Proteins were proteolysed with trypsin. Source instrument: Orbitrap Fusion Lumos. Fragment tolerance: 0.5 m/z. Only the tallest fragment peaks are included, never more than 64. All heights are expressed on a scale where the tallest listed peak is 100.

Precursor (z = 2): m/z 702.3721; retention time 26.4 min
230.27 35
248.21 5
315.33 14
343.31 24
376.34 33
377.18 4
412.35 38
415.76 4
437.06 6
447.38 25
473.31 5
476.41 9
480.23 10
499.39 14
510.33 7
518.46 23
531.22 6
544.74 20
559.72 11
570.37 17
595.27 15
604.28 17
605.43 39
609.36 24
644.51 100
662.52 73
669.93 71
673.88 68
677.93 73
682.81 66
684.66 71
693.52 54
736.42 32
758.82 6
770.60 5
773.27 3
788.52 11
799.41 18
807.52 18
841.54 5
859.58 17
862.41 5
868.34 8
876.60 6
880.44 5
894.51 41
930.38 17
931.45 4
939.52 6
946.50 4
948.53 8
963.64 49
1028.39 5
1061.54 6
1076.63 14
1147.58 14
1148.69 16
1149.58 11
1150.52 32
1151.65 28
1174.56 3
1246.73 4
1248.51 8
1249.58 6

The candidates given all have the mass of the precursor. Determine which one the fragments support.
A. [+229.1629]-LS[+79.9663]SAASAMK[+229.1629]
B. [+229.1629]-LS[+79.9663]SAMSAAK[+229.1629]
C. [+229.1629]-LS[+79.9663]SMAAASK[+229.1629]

B, sequence [+229.1629]-LS[+79.9663]SAMSAAK[+229.1629].

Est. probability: 0.98
Marked peaks:
* 693.52 = parent-H2O 2+
* 963.64 = y8-H3PO4
* 894.51 = y7
* 605.43 = y4
* 412.35 = b2-H3PO4
* 376.34 = y1
* 736.42 = y5
* 447.38 = y2
* 343.31 = b1
* 518.46 = y3
* 807.52 = y6
* 799.41 = b5
* 570.37 = b4-H3PO4
* 859.58 = b7-H3PO4
* 315.33 = a1
* 499.39 = b3-H3PO4
* 788.52 = b6-H3PO4
* 868.34 = b6-H2O
* 510.33 = b2
* 939.52 = b7-H2O
* 1061.54 = y8
* 876.60 = y7-H2O
* 531.22 = y8 2+
* 1028.39 = b8
* 377.18 = y1 isotope